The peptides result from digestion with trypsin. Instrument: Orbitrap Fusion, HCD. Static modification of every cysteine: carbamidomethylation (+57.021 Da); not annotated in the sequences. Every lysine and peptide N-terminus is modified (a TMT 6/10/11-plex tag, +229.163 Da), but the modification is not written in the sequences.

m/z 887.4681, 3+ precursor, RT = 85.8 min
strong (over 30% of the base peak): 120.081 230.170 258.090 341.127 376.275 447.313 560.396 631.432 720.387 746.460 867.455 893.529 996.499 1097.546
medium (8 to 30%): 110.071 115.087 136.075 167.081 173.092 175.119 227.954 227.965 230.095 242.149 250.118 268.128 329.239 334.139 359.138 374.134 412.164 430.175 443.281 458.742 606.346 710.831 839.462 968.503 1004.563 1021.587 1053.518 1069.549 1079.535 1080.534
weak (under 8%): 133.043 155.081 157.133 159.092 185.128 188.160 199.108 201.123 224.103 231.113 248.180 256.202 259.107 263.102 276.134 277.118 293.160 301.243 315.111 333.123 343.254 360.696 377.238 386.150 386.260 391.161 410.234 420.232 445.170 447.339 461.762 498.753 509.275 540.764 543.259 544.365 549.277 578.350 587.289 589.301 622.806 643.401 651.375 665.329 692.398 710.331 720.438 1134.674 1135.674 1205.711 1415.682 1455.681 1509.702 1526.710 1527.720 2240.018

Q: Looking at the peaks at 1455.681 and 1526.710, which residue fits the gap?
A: The residue mass of alanine (A) is 71.037, which matches the gap of 71.029.

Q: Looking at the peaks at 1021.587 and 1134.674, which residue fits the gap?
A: The two peaks differ by 113.087; this matches leucine or isoleucine (L/I), residue mass 113.084.

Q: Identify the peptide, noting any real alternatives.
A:
1. VGGYNFETPCTALQFDALAK [confident]

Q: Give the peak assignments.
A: imm(F) 120.081, imm(C(cam)) 133.043, imm(Y) 136.075, int(TA-18) 155.081, int(AL-28) 157.133, int(TA) 173.092, int(AL) 185.128, int(TP) 199.108, int(PC-28) 230.095, intact tag 230.170, int(LQ) 242.149, int(PC) 258.090, int(FE-18) 259.107, int(FD) 263.102, int(QF) 276.134, int(FE) 277.118, a1 301.243, int(CTA-18) 315.111, b1 329.239, int(CTA) 333.123, int(FDA) 334.139, int(TPC-18) 341.127, int(TPC) 359.138, y1 376.275, b2 386.260, int(NFE) 391.161, int(PCTA) 430.175, b3 443.281, y2 447.313, int(PCTAL) 543.259, y3 560.396, a4 578.350, b4 606.346, y4 631.432, a5 692.398, b5 720.387, y5 746.460, a6 839.462, b6 867.455, y6 893.529, a7 968.503, b7 996.499, y7-17 1004.563, y7 1021.587, a8 1069.549, b8-18 1079.535, b8-18+i 1080.534, b8 1097.546, y8 1134.674, y8+i 1135.674, y9 1205.711, b11 1455.681, b12 1526.710, b12+i 1527.720